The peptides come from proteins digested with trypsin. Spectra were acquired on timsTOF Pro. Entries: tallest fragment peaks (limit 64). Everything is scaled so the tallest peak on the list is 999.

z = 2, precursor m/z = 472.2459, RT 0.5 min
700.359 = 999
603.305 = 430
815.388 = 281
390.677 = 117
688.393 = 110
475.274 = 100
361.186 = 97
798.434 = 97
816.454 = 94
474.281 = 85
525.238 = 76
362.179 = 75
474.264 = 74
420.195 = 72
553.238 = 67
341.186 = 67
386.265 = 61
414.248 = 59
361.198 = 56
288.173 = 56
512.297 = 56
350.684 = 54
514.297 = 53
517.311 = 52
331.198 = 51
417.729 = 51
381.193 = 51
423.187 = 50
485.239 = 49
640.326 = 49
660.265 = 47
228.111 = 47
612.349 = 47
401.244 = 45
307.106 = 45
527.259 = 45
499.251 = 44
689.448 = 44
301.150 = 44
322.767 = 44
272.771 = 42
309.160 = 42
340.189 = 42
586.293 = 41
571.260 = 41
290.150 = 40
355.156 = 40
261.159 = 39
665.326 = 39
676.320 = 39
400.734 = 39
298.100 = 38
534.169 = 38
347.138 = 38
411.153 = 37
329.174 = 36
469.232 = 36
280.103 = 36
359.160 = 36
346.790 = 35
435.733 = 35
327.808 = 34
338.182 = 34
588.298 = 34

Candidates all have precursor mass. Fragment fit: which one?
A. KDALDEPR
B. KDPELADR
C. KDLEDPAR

Answer: B
Matched b and y ions: 3 for A, 8 for B and 4 for C.

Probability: 99%
Fragment ions:
y(2) 290.150
internal PEL 340.189
b(3) 341.186
y(6)^2 350.684
y(3) 361.186
y(4) 474.264
y(5)-NH3 586.293
y(5) 603.305
y(6) 700.359
y(7) 815.388